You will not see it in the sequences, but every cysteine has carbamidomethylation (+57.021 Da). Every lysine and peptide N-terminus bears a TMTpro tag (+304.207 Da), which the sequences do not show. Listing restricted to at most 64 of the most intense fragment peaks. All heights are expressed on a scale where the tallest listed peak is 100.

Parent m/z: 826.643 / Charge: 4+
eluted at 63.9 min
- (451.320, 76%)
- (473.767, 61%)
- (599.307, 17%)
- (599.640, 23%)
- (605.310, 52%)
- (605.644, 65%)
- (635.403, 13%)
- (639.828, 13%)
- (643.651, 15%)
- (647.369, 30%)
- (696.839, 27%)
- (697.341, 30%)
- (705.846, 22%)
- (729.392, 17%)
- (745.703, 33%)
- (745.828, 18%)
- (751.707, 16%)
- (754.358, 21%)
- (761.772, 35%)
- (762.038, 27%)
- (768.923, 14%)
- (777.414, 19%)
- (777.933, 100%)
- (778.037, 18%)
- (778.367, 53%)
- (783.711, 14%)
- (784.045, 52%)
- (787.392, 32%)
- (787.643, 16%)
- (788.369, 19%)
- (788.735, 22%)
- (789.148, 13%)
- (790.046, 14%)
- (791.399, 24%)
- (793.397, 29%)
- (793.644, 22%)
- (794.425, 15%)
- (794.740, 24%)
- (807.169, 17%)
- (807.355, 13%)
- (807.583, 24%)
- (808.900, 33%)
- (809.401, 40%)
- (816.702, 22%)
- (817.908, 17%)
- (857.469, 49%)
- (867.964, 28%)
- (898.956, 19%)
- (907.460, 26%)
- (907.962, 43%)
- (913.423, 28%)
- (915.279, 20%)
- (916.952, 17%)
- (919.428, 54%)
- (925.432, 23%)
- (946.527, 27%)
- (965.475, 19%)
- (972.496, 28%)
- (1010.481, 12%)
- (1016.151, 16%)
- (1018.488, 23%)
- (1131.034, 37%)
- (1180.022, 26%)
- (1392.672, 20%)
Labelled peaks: 451.320 [y1], 473.767 [b6(2+)], 605.310 [y13(3+)], 605.644 [y13(3+) M+1], 643.651 [y14(3+)], 696.839 [b10-98(2+)], 697.341 [int PRRGDD], 745.828 [b10(2+)], 778.367 [b11-98(2+)], 857.469 [y5], 898.956 [y13-17(2+)], 907.460 [y13(2+)], 907.962 [y13(2+) M+1], 946.527 [b6], 972.496 [y6], 1392.672 [b10-98]
First choice: ARPTTDS(ph)FDDYPPRRGDDSFGDK (0.85)
Modifications: phosphorylation on S7 | Formula: C127[13C]14H214N35[15N]4O50P | Calculated monoisotopic mass: 3302.5490 Da | Share of listed intensity explained: 34% | Bond coverage: 6 of 22 | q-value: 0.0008 | Source protein: Eukaryotic translation initiation factor 4B (Eif4b, Q8BGD9) | Protein positions: 201-223 | Taxon: Mus musculus | Measured neutral mass: 3302.543 Da

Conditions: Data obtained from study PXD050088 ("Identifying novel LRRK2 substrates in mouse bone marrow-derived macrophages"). Source species: Mus musculus. Conditions of this sample: material: bone marrow-derived macrophages. Proteolytic enzyme: trypsin. Mass spectrometer Orbitrap Eclipse, fragmentation CID.